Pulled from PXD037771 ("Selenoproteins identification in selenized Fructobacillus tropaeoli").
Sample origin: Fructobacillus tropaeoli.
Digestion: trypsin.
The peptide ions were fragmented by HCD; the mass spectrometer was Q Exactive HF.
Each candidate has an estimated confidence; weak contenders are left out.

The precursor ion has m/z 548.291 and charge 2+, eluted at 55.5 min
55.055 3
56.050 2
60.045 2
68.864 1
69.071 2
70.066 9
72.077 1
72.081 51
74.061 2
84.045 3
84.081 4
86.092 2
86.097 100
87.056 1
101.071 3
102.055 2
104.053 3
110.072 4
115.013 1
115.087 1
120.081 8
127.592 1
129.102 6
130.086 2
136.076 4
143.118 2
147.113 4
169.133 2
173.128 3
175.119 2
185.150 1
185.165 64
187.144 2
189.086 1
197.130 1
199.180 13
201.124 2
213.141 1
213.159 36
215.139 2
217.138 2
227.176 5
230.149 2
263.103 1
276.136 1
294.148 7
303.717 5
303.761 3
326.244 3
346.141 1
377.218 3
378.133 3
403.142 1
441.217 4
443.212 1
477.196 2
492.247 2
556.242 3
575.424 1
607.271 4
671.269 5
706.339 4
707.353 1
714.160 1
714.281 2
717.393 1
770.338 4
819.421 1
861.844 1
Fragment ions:
y1: 147.113
y2: 294.148
y3: 441.217
y4: 556.242
y5: 671.269
y6: 770.338
b2: 213.159
b3: 326.244
y1-H2O: 129.102
y1-NH3: 130.086
y2-CH4SO: 230.149
y2-H2O: 276.136
y3-CH4SO: 377.218
y4-CH4SO: 492.247
y5-CH4SO: 607.271
y6-CH4SO: 706.339
y7-CH4SO: 819.421
a2: 185.165
int(LI-CO): 199.180
int(LI): 227.176
int(DF): 263.103
int(IVDD): 443.212
int(VDDF): 477.196
Imm-V: 72.081
Imm-K-NH3: 84.081
Imm-L/I: 86.097
Imm-M: 104.053
Imm-F: 120.081
Top hit: VLIVDDFM(+15.99)K - near certain, 99%
Mods: oxidation on M8
Elemental formula: C50H82N10O15S
Intensity explained: 80%
Backbone bonds with an ion: 7 of 8
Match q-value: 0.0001
Order taken from the database: V1-L2